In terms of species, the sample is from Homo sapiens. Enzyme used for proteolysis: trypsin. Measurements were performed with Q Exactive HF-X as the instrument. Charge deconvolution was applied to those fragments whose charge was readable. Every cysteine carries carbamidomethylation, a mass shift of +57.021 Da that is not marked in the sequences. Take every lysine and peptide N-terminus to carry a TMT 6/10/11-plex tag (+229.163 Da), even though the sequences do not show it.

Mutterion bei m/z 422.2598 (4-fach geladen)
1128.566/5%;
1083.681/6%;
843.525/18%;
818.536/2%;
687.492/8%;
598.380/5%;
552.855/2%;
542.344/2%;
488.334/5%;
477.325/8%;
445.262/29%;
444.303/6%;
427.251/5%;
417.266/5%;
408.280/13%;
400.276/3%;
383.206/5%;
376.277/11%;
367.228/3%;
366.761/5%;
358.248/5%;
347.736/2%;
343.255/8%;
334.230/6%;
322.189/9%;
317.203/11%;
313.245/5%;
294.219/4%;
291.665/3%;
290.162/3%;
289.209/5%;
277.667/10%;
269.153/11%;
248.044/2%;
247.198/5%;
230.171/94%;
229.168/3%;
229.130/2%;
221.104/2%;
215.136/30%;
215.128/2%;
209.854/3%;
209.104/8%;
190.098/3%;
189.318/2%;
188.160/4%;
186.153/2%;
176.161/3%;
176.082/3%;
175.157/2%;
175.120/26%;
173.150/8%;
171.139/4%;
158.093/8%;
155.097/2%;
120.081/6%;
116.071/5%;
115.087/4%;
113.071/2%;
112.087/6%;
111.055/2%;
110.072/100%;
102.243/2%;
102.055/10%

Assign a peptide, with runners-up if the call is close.
SQHEELKK
How sure: firm
Could also be: -

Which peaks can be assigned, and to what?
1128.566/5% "?";
1083.681/6% "?";
843.525/18% "?";
818.536/2% "?";
687.492/8% "?";
598.380/5% "?";
552.855/2% "y5^2+";
542.344/2% "?";
488.334/5% "y4^2+";
477.325/8% "?";
445.262/29% "b2";
444.303/6% "?";
427.251/5% "b2-18";
417.266/5% "a2";
408.280/13% "?";
400.276/3% "?";
383.206/5% "?";
376.277/11% "y1";
367.228/3% "?";
366.761/5% "?";
358.248/5% "?";
347.736/2% "?";
343.255/8% "?";
334.230/6% "?";
322.189/9% "?";
317.203/11% "b1";
313.245/5% "?";
294.219/4% "?";
291.665/3% "b3^2+";
290.162/3% "?";
289.209/5% "a1";
277.667/10% "?";
269.153/11% "?";
248.044/2% "?";
247.198/5% "?";
230.171/94% "tag ion";
229.168/3% "?";
229.130/2% "?";
221.104/2% "?";
215.136/30% "?";
215.128/2% "?";
209.854/3% "?";
209.104/8% "?";
190.098/3% "?";
189.318/2% "?";
188.160/4% "?";
186.153/2% "?";
176.161/3% "?";
176.082/3% "?";
175.157/2% "?";
175.120/26% "?";
173.150/8% "?";
171.139/4% "?";
158.093/8% "?";
155.097/2% "?";
120.081/6% "?";
116.071/5% "?";
115.087/4% "?";
113.071/2% "?";
112.087/6% "?";
111.055/2% "?";
110.072/100% "H immonium";
102.243/2% "?";
102.055/10% "E immonium"

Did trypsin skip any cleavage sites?
Cleavage did not occur after K7; the total is 1.

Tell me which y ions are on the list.
y1, y4 and y5.

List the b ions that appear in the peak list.
b1, b2 and b3.